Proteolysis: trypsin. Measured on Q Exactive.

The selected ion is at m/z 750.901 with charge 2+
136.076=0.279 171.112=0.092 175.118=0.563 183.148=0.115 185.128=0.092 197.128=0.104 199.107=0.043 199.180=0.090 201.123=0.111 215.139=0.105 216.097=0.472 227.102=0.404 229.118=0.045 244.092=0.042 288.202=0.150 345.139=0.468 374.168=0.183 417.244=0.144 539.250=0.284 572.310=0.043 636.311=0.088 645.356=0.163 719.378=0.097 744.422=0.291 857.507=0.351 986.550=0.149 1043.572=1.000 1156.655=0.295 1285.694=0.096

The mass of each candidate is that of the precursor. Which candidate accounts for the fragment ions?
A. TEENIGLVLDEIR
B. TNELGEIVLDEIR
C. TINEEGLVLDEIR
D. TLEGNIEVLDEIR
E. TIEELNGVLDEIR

TNELGEIVLDEIR, candidate B. b and y ions matched to peaks: 6 for A, 12 for B, 8 for C, 7 for D and 6 for E.

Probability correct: 99%
Marked peaks:
  171.112 internal LG
  175.118 y1
  201.123 internal LD-CO
  216.097 b2
  229.118 internal LD
  244.092 internal NE
  288.202 y2
  345.139 b3
  417.244 y3
  645.356 y5
  744.422 y6
  857.507 y7
  986.550 y8
  1043.572 y9
  1156.655 y10
  1285.694 y11